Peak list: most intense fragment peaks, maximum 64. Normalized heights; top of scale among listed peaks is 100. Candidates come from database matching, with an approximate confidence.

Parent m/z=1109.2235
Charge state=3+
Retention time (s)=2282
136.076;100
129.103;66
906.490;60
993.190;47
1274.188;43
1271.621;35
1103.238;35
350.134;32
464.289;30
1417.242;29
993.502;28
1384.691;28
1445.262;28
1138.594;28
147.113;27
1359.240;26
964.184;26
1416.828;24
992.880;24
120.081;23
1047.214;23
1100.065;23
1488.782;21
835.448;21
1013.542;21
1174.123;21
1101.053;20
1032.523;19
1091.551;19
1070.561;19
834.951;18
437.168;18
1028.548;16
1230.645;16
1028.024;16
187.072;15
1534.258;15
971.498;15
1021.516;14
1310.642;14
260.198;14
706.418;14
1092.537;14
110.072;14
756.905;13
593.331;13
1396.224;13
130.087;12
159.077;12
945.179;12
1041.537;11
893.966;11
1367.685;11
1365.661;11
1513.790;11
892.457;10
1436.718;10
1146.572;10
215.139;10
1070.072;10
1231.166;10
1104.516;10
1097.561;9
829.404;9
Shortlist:
- DAYSGN(deam)GISLAHINKDGVKLYSDAEIEGFLK 98%
Calculated monoisotopic mass: 3324.6514 Da; Matched intensity: 69%; Bonds covered: 23 of 30; Protein: Proteasome subunit beta (psmB, Q6LZD4); Protein positions: 183-213; Precursor neutral mass: 3324.649 Da; Stretches of unproven order: D1-A2, G5-N6, G7-I8, N14-K15, G17-V18, Y21-S22, G28-F29
What each peak is: y1 (147.11), y2 (260.20), y4 (464.29), y5 (593.33), y6 (706.42), y7 (835.45), y8 (906.49), y9 (1021.52), y11 (1271.62), y12 (1384.69), y13++ (756.91), y15++ (834.95), y16++ (892.46), y18++ (1013.54), y19++ (1070.07), y20++ (1138.59), y21++ (1174.12), y22++ (1230.65), y23++ (1274.19), y25++ (1359.24), y27++ (1445.26), y28++ (1488.78), y29+++ (1047.21), b2 (187.07), b3 (350.13), b4 (437.17), b16++ (829.40), b19++ (971.50), b20++ (1028.02), b25++ (1310.64), y1-H2O (129.10), y1-NH3 (130.09), y12-NH3 (1367.69), y27-NH3++ (1436.72), b21-NH3++ (1101.05), a2 (159.08), p-H2O+++ (1103.24), imm H (110.07), imm F (120.08), imm Y (136.08)

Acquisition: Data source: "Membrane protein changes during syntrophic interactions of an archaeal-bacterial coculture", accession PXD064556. The study covers Nitratidesulfovibrio vulgaris str. Hildenborough and Methanococcus maripaludis S2. The sample: treatment: monoculture; material: whole cells; medium: CCMA medium, anaerobic, 37 °C; time: stationary phase. The proteins had been digested by trypsin. The instrument in this experiment was Orbitrap Exploris 480; ions were fragmented by HCD.